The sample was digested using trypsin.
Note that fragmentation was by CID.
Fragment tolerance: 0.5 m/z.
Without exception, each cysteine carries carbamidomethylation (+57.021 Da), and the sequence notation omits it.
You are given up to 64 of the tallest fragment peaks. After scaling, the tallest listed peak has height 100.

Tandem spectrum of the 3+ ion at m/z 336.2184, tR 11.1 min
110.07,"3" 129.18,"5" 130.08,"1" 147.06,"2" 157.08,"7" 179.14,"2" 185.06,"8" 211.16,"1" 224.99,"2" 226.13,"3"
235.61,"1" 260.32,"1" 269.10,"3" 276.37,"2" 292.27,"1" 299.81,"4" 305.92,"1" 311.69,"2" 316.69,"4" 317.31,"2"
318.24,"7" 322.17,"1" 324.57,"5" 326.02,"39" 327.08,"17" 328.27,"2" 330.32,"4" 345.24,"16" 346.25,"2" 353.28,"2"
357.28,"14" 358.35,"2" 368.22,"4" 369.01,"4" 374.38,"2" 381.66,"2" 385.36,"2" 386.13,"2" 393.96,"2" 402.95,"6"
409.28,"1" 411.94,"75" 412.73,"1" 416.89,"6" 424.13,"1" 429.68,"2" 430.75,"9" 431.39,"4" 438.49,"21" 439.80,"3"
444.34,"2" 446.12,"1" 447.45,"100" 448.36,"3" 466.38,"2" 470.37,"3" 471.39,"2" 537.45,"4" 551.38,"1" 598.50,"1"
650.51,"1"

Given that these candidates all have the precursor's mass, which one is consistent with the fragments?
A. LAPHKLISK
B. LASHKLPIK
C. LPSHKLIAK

LASHKLPIK, choice B.

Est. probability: 99%
What each peak is: y8 2+ (447.45) | y7 2+ (411.94) | b6 2+ (326.02) | y8-H2O 2+ (438.49) | y3 (357.28) | b8 2+ (430.75) | b2 (185.06) | a2 (157.08) | y5 2+ (299.81) | y6 2+ (368.22) | b5 (537.45) | y4 (470.37) | imm. H (110.07) | y1 (147.06) | b7 2+ (374.38) | y3 M+1 (358.35)